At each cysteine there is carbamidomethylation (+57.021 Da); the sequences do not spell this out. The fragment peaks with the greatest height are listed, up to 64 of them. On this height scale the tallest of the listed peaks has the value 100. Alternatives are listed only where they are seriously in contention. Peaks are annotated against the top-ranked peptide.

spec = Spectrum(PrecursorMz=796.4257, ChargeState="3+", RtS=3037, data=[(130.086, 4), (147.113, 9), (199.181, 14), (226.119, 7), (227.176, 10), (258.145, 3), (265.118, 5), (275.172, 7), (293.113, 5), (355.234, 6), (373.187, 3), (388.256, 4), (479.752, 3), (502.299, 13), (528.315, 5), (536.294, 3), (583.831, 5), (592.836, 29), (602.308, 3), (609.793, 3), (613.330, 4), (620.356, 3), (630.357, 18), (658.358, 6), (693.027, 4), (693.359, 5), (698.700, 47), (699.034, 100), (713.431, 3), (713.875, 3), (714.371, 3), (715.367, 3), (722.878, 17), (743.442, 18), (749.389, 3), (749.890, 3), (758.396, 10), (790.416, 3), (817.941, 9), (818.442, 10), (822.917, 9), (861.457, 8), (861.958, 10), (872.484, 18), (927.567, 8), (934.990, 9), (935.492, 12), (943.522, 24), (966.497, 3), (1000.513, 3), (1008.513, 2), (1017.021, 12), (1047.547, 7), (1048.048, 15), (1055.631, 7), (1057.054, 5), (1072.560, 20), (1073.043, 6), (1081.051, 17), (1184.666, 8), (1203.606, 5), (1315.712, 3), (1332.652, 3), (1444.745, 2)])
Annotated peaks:
mz,ion
147.113,y1
275.172,y2
388.256,y3
502.299,y4
630.357,y5
743.442,y6
872.484,y7
943.522,y8
1072.560,y9
1203.606,y10
602.308,y10 2+
1332.652,y11
966.497,y16 2+
1017.021,y17 2+
1081.051,y18 2+
227.176,b2
355.234,b3
713.431,b6
927.567,b8
1055.631,b9
528.315,b9 2+
1184.666,b10
592.836,b10 2+
1315.712,b11
658.358,b11 2+
1444.745,b12
722.878,b12 2+
758.396,b13 2+
822.917,b14 2+
1000.513,b17 2+
1057.054,b18 2+
130.086,y1-NH3
258.145,y2-NH3
613.330,y5-NH3
1008.513,y17-NH3 2+
583.831,b10-H2O 2+
713.875,b12-H2O 2+
714.371,b12-NH3 2+
749.389,b13-H2O 2+
749.890,b13-NH3 2+
1048.048,b18-H2O 2+
199.181,a2
790.416,precursor-H2O 3+
Best hit: LLQTTRTLQEMEAELQNLQK
Match confidence: 99%
PTMs: none
Monoisotopic mass: 2386.2526 Da
Bonds covered: 16 of 19

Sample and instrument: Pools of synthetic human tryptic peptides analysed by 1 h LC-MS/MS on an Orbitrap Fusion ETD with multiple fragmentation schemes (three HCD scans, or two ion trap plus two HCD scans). Sample details: run type: standard. Fragment ions were generated by HCD. Sample: chemically synthesised peptides.